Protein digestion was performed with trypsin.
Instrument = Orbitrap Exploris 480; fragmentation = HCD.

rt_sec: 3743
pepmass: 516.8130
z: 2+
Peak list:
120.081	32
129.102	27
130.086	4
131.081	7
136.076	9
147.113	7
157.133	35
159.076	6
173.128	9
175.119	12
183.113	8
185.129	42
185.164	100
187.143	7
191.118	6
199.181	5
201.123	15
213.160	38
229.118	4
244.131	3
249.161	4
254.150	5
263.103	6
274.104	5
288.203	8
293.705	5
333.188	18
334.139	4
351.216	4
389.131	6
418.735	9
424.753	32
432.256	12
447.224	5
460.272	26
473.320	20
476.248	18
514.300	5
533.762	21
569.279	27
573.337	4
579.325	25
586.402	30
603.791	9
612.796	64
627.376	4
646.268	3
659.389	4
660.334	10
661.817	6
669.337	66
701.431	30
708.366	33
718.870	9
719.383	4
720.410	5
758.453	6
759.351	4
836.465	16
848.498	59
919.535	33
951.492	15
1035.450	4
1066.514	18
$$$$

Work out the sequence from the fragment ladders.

The precursor m/z of 516.8130 at charge 2+ translates to a neutral mass of 1031.611 Da.

Start at 19.018 (water plus a proton) and follow the y series from the C-terminus:
y1 147.113: +128.095 = K
y 473.320: +326.207 = an unresolved gap
y 586.402: +113.082 = L/I
y 701.431: +115.029 = D
y 848.498: +147.067 = F
y 919.535: +71.037 = A
MH+ exceeds the last y ion by 113.08, corresponding to L/I

b ions: N-terminus first, starting mass one proton (1.007):
b2 185.129: +184.122 = tentatively A + L/I, order unknown
b4 447.224: +262.095 = tentatively D + F, or M + M, order unknown

Combined: LAFDL[gap 326.207]K. These steps give only the mass of each gap. Each L may be isoleucine.

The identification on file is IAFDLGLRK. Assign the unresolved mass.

Gap 326.207 -> GLR (326.207)
Its calculated mass is 1031.613 Da, and the precursor gives 1031.611.

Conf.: secure, 99%
Ions assigned: imm. F = 120.081, y1-H2O = 129.102, y1-NH3 = 130.086, y1 = 147.113, a2 = 157.133, b2 = 185.129, y5²⁺ = 293.705, int(AFD) = 334.139, y6²⁺ = 351.216, y7²⁺ = 424.753, b4 = 447.224, y8²⁺ = 460.272, y4 = 473.320, y5 = 586.402, y6 = 701.431, y7 = 848.498, y8 = 919.535
Likely also present: LVLSADDKEFVGTR/3 at m/z 517.28, with y1 = 175.119, b2 = 213.160, y3 = 333.188, y4 = 432.256, y5 = 579.325, y6 = 708.366, y7 = 836.465, y8 = 951.492, y9 = 1066.514